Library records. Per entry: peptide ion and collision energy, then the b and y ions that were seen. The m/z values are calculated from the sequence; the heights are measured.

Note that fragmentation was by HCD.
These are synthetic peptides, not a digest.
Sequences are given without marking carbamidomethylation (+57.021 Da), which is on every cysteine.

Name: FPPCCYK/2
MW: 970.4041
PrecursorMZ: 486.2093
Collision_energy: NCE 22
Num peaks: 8
147.113 30 y1
245.128 280 b2
364.149 140 y5++
412.675 889 y6++
630.237 20 y4
727.290 999 y5
824.343 60 y6
825.306 20 b6

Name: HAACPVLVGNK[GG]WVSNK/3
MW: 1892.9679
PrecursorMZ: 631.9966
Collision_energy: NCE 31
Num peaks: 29
147.113 150 y1
209.103 190 b2
261.156 130 y2
269.116 160 b5++
280.140 60 b3
318.650 430 b6++
348.188 480 y3
375.192 150 b7++
438.240 50 y6++
440.171 909 b4
447.256 260 y4
495.262 40 y7++
523.773 180 y8++
537.224 50 b5
573.307 100 y9++
629.849 60 y10++
633.336 370 y5
636.292 999 b6
727.909 120 y12++
749.376 879 b7
848.445 270 b8
875.473 130 y6
905.466 60 b9
989.516 180 y7
1019.509 60 b10
1046.538 819 y8
1145.606 400 y9
1258.690 160 y10
1454.811 60 y12

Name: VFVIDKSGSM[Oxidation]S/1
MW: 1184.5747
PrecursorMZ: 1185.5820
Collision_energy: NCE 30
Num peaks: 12
247.144 779 b2
346.213 999 b3
459.297 130 b4
574.324 270 b5
612.266 330 y6
702.419 70 b6
727.293 310 y7
789.451 460 b7
840.377 140 y8
846.472 170 b8
933.504 130 b9
939.445 60 y9

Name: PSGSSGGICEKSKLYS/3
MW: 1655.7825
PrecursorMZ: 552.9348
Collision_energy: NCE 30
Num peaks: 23
106.050 149 y1
185.092 388 b2
242.114 89 b3
269.113 388 y2
329.146 75 b4
382.197 30 y3
507.750 134 y8++
510.292 45 y4
530.221 194 b7
564.292 89 y9++
597.324 119 y5
621.313 194 y11++
638.304 164 b13++
643.305 164 b8
664.829 313 y12++
694.846 253 b14++
708.345 104 y13++
725.419 134 y6
736.856 701 y14++
776.377 89 b15++
780.372 999 y15++
854.462 104 y7
1014.492 134 y8

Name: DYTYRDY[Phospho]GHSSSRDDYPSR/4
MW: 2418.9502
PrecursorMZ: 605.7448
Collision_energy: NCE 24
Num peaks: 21
279.098 70 b2
359.204 20 y3
380.145 10 b3
436.197 80 y11+++
522.267 150 y4
536.214 549 y13+++
541.747 90 y9++
574.557 20 y14+++
585.263 380 y10++
595.228 140 b14+++
626.227 160 b9++
626.590 90 y15+++
633.571 340 b15+++
637.294 20 y5
669.743 20 b10++
680.945 180 y16+++
682.303 60 y12++
687.925 40 b16+++
714.627 999 y17+++
814.337 150 b6
1114.388 20 b8

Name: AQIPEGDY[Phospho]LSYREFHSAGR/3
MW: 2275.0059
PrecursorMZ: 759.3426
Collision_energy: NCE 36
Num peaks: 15
175.119 80 y1
200.103 999 b2
303.178 60 y3
313.187 50 b3
390.210 30 y4
527.268 20 y5
561.776 20 y9++
605.292 90 y10++
661.834 20 y11++
674.337 70 y6
783.348 190 y12++
803.379 50 y7
869.373 310 y14++
982.420 400 y16++
1038.962 20 y17++

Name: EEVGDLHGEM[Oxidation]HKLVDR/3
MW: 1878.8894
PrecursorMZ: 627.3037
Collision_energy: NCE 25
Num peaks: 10
175.119 200 y1
259.092 400 b2
457.747 100 y7++
502.298 100 y4
550.779 300 y9++
619.309 400 y10++
675.851 300 y11++
689.806 100 b12++
761.875 999 y13++
811.409 899 y14++

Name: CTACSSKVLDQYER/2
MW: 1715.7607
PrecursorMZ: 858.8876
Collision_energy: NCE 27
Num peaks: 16
175.119 210 y1
262.086 110 b2
333.123 170 b3
493.153 200 b4
595.283 999 y4
692.830 539 y11++
710.310 509 y5
728.348 579 y12++
823.394 569 y6
894.381 200 b8
922.463 769 y7
1007.465 140 b9
1050.558 180 y8
1122.492 659 b10
1137.590 170 y9
1384.653 170 y11